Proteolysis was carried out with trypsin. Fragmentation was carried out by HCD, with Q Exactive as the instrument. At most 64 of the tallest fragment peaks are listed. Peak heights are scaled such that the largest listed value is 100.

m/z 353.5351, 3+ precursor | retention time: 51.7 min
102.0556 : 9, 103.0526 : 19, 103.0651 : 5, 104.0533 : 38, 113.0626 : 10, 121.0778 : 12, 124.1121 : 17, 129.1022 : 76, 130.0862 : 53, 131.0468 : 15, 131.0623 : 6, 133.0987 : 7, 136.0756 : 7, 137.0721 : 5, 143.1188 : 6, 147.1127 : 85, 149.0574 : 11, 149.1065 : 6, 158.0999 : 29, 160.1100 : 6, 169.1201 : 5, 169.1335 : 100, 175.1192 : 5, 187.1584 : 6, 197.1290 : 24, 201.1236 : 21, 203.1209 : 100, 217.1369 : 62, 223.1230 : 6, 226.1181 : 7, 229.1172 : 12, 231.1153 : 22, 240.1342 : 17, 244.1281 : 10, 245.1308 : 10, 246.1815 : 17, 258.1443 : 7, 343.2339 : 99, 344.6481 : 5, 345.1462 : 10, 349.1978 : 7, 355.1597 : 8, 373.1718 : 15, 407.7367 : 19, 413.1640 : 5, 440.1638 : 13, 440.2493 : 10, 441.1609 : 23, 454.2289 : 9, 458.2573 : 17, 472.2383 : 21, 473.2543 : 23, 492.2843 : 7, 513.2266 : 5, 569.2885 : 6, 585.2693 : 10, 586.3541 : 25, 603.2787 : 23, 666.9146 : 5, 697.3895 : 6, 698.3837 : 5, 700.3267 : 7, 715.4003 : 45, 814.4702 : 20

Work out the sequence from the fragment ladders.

The neutral mass is 1057.583 Da for the 3+ precursor at m/z 353.5351.

y ladder, read from the C-terminal end, beginning with water plus a proton (19.018):
y1 147.1127: +128.0949 = K
y2 246.1815: +99.0688 = V
y3 343.2339: +97.0524 = P
y4 458.2573: +115.0234 = D
y5 586.3541: +128.0968 = K
y6 715.4003: +129.0462 = E
y7 814.4702: +99.0699 = V
Whole peptide (MH+) minus the last y ion: 244.12 = a gap, perhaps F + P, or L/I + M

Together the steps give <244.12>VEKDPVK, with each open stretch written as its mass.

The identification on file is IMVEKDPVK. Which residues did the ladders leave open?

244.12 = IM (calculated 244.125)
Total: 1057.584 Da calculated, 1057.583 Da from the precursor.

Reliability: 0.99
Fragment matches: 102.0556 -> imm E | 104.0533 -> imm M | 129.1022 -> y1-H2O | 130.0862 -> y1-NH3 | 147.1127 -> y1 | 169.1335 -> internal PV-CO | 197.1290 -> internal PV | 201.1236 -> internal VE-CO | 203.1209 -> internal MV-CO | 217.1369 -> a2 | 229.1172 -> internal VE | 231.1153 -> internal MV | 240.1342 -> internal EK-H2O | 244.1281 -> internal KD | 245.1308 -> b2 | 246.1815 -> y2 | 258.1443 -> internal EK | 343.2339 -> y3 | 349.1978 -> y6-H2O++ | 355.1597 -> internal EKD-H2O | 373.1718 -> internal EKD | 407.7367 -> y7++ | 440.2493 -> y4-H2O | 458.2573 -> y4 | 472.2383 -> internal VEKD | 473.2543 -> y8++ | 586.3541 -> y5 | 697.3895 -> y6-H2O | 698.3837 -> y6-NH3 | 715.4003 -> y6 | 814.4702 -> y7